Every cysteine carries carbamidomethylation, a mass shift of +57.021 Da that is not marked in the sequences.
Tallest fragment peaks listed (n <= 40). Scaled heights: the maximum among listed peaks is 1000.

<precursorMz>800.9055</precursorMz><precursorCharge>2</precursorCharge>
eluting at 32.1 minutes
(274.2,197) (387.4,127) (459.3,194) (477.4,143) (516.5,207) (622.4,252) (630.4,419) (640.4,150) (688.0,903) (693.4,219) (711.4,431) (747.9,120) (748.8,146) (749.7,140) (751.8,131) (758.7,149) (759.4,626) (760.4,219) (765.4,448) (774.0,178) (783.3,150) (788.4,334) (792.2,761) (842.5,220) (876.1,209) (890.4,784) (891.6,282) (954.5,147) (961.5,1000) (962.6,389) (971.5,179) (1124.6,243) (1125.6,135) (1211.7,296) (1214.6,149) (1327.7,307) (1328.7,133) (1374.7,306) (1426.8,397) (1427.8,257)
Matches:
1. LIYSYAMENELVR (99%)
Mods: none; Theoretical neutral mass: 1599.7967 Da; Precursor error: -0.1 ppm; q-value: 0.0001; Neutral mass: 1599.796 Da; Order not fixed by the main ion series: none
Assigned peaks: [(274.2, "y2"), (387.4, "y3"), (459.3, "b4-H2O"), (477.4, "b4"), (516.5, "y4"), (622.4, "b5-H2O"), (630.4, "y5"), (640.4, "b5"), (688.0, "y11²⁺"), (693.4, "b6-H2O"), (711.4, "b6"), (759.4, "y6"), (760.4, "y6 13C"), (792.2, "precursor-H2O²⁺"), (842.5, "b7"), (890.4, "y7"), (891.6, "y7 13C"), (961.5, "y8"), (962.6, "y8 13C"), (971.5, "b8"), (1124.6, "y9"), (1125.6, "y9 13C"), (1211.7, "y10"), (1214.6, "b10"), (1327.7, "b11"), (1328.7, "b11 13C"), (1374.7, "y11"), (1426.8, "b12"), (1427.8, "b12 13C")]

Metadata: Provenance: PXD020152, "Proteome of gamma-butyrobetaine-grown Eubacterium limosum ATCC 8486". The analysed material came from Eubacterium limosum. Sample conditions: strain: ATCC 8486; genome: CP019962.1; material: cells; treatment: gamma-butyrobetaine as growth substrate; dose: 50 mM; medium: defined anaerobic low salt medium. The digesting enzyme was trypsin. The mass spectrometer was Orbitrap Fusion. Fragment masses are of low resolution, good to about 0.5 m/z.